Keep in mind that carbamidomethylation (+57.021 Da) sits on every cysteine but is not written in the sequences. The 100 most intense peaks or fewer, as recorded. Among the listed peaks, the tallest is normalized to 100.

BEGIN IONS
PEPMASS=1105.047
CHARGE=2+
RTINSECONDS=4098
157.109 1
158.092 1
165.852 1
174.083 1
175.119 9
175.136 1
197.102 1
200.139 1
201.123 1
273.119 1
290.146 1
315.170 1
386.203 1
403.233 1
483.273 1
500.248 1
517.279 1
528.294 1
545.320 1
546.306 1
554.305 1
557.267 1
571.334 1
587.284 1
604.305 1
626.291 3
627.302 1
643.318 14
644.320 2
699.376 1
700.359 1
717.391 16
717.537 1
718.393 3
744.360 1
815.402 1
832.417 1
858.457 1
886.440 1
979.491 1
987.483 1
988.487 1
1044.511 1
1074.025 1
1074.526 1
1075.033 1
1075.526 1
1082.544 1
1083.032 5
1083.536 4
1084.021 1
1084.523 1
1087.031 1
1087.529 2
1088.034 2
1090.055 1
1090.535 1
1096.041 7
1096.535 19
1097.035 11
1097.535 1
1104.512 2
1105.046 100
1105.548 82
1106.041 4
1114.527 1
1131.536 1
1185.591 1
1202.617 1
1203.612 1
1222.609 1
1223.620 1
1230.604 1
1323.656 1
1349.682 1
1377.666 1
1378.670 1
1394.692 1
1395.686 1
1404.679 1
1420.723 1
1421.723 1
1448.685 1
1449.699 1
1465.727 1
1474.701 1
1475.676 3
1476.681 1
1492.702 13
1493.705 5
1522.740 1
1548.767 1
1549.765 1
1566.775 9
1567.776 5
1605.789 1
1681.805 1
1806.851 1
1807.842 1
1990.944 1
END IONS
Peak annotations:
- 175.119: y1 +R
- 290.146: y2 +D
- 403.233: y3 +L
- 517.279: y4 +N
- 604.305: y5 +S
- 717.391: y6 +I
- 832.417: y7 +D
- 979.491: y8 +F
- 1222.609: y11 +GSV
- 1323.656: y12 +T
- 1394.692: y13 +A
- 1465.727: y14 +A
- 1566.775: y15 +T
- 1681.805: y16 +D
- 528.294: b6
- 643.318: b7 +D
- 744.360: b8 +T
- 815.402: b9 +A
- 886.440: b10 +A
- 987.483: b11 +T
- 1044.511: b12 +G
- 1131.536: b13 +S
- 1230.604: b14 +V
- 1377.666: b15 +F
- 1492.702: b16 +D
- 1605.789: b17 +I
- 1806.851: b19 +SN
- 157.109: y1-H2O
- 158.092: y1-NH3
- 273.119: y2-NH3
- 386.203: y3-NH3
- 500.248: y4-NH3
- 587.284: y5-NH3
- 699.376: y6-H2O
- 700.359: y6-NH3
- 1448.685: y14-NH3
- 1548.767: y15-H2O
- 197.102: b2-NH3
- 626.291: b7-NH3
- 1114.527: b13-NH3
- 557.267: b13-H2O++
- 1474.701: b16-H2O
- 1475.676: b16-NH3
- 1202.617: a14
- 1349.682: a15
- 1096.041: p-H2O++
- 1096.535: p-NH3++
- 1105.046: p++
- 201.123: internal IS
- 644.320: b7 13C
- 718.393: y6 13C
- 988.487: b11 13C
- 1097.035: p-NH3++ 13C
- 1097.535: p-NH3++ 13C2
- 1105.548: p++ 13C
- 1106.041: p++ 13C2
- 1203.612: a14 13C
- 1223.620: y11 13C
- 1378.670: b15 13C
- 1395.686: y13 13C
- 1449.699: y14-NH3 13C
- 1476.681: b16-NH3 13C
- 1493.705: b16 13C
- 1549.765: y15-H2O 13C
- 1567.776: y15 13C
- 1807.842: b19 13C
Interpretation: RGTGGVDTAATGSVFDISNLDR
Reliability: 0.99
Formula: C91H149N29O35; Calculated monoisotopic mass: 2208.0771 Da; Bond coverage: 16 of 21; From protein: Creatine kinase U-type, mitochondrial (Ckmt1, P30275); Position in protein: 354-375; Organism: Mus musculus; Neutral mass: 2208.079 Da; Stretches of unproven order: R1-V6

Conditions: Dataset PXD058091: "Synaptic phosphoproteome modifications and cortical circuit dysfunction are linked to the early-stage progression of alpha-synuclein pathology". Sample: Mus musculus. Recorded for this sample: strain: C57; material: sensorimotor cortex homogenate; treatment: alpha-synuclein preformed fibrils; time: 3 months post-injection; extract: phosphopeptide enrichment (PolyMAC). The enzyme used for digestion was trypsin. Recorded with HCD fragmentation (instrument: Orbitrap Fusion Lumos).